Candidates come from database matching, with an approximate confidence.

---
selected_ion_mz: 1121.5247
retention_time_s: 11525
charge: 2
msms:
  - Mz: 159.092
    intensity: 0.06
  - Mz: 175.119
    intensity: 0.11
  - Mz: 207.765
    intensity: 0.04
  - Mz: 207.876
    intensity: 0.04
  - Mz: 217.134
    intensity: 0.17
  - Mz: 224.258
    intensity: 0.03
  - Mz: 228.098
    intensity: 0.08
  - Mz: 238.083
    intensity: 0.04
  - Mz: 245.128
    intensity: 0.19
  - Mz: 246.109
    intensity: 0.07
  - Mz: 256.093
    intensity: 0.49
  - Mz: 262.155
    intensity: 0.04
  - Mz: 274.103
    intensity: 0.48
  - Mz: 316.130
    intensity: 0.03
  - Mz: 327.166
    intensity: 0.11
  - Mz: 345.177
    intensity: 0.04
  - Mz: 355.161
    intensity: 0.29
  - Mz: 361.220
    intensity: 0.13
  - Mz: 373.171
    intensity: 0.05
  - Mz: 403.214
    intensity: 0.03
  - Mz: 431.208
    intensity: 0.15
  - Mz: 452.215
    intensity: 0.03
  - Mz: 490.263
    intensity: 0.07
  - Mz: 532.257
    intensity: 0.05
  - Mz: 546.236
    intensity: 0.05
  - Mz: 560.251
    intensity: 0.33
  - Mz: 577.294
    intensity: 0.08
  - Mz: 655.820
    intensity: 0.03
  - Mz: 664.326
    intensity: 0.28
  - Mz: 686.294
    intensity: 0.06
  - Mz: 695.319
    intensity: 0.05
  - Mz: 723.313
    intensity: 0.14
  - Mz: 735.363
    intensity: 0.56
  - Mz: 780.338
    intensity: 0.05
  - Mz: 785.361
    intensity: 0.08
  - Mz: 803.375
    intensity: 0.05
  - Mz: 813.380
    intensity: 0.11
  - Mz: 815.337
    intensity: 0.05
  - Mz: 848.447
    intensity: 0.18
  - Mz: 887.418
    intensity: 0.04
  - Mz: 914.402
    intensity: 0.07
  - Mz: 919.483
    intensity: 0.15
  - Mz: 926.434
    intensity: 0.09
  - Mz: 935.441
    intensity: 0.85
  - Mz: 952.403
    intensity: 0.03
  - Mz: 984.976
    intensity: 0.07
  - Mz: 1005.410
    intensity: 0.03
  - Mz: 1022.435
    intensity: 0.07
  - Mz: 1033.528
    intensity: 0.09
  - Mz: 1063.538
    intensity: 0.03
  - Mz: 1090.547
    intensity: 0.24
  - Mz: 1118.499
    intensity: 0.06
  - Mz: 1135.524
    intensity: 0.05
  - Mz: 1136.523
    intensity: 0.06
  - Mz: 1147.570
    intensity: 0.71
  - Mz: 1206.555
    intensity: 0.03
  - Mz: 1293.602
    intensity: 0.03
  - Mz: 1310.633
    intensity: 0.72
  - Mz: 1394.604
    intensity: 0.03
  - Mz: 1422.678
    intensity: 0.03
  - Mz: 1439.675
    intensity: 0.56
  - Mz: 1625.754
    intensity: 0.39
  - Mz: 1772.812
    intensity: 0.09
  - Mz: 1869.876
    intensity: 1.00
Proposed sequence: DGTVPFWEYGGNAIASSESVR, secure
Elemental formula: C99H144N26O34
Calculated monoisotopic mass: 2241.0338 Da
Precursor mass error: +0.5 ppm
Share of listed intensity explained: 90%
Protein: Ergic53, isoform A (ergic53, Q9V3A8)
Taxon: Drosophila melanogaster
Neutral mass: 2241.035 Da
Residues the ladder does not order: D1-T3, S19-V20
Fragment annotation: 159.092 immonium W | 175.119 y1 | 217.134 internal-PF-CO | 245.128 internal-PF | 246.109 a3 | 256.093 b3-H2O | 274.103 b3 | 316.130 internal-WE | 345.177 a4 | 355.161 b4-H2O | 361.220 y3 | 373.171 b4 | 431.208 internal-PFW | 452.215 b5-H2O | 490.263 y4 | 560.251 internal-PFWE | 577.294 y5 | 655.820 y13++ | 664.326 y6 | 723.313 internal-PFWEY | 735.363 y7 | 780.338 internal-PFWEYG | 785.361 b7-H2O | 803.375 b7 | 813.380 y15++ | 848.447 y8 | 914.402 b8-H2O | 919.483 y9 | 926.434 y17-H2O++ | 935.441 y17++ | 984.976 y18++ | 1033.528 y10 | 1090.547 y11 | 1147.570 y12 | 1293.602 y13-NH3 | 1310.633 y13 | 1394.604 b13 | 1439.675 y14 | 1625.754 y15 | 1772.812 y16 | 1869.876 y17

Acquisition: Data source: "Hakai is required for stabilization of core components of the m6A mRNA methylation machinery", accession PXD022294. The sample analysed here came from Drosophila melanogaster. Sample details: strain: S2R+; material: cells; genotype: control knockdown (lacZ dsRNA). Enzymatic digestion was performed using trypsin. Fragmentation was carried out by HCD, with Q Exactive Plus as the instrument.